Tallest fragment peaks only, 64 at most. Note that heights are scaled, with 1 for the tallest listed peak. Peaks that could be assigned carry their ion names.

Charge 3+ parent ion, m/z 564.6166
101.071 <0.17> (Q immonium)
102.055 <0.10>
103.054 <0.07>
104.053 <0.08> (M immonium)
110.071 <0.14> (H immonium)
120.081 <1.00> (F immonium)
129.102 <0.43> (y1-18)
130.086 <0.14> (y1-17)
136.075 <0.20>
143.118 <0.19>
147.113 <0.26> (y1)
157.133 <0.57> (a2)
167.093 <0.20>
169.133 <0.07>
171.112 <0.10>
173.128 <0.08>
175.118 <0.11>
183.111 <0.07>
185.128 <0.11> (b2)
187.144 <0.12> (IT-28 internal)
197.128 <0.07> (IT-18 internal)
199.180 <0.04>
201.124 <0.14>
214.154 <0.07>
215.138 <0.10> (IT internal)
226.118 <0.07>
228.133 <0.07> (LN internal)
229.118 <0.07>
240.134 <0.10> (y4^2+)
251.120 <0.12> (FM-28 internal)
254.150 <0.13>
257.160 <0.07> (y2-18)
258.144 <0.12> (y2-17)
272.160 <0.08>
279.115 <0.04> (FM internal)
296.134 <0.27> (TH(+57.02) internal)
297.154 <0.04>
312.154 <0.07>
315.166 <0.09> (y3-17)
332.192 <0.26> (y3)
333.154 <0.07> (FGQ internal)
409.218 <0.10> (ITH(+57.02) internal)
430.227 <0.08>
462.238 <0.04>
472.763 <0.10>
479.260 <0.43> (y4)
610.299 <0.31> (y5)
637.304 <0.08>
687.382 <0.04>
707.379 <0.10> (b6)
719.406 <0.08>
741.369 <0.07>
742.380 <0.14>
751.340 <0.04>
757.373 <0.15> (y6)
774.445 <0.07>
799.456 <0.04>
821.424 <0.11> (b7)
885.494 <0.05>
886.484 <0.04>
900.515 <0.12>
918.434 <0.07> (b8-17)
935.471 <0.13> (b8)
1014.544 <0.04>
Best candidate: AITH(+57.02)LNNNFMFGQK
Confidence: about even, 60%
Competing matches: (+57.02)-AITHLNNNFMFGQK (less likely, 10%); something else (less likely, 30%)
Precursor neutral mass: 1690.828 Da

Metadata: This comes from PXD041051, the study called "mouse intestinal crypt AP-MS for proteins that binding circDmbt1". Source species: Mus musculus. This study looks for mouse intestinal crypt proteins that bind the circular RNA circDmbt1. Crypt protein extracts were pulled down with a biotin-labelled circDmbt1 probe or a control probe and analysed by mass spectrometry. Experimental condition: material: intestinal crypt protein extract; treatment: control RNA probe pull-down; extract: biotin RNA probe pull-down eluate. Digestion of the proteins employed trypsin. Fragmentation was carried out by HCD, with Q Exactive as the instrument.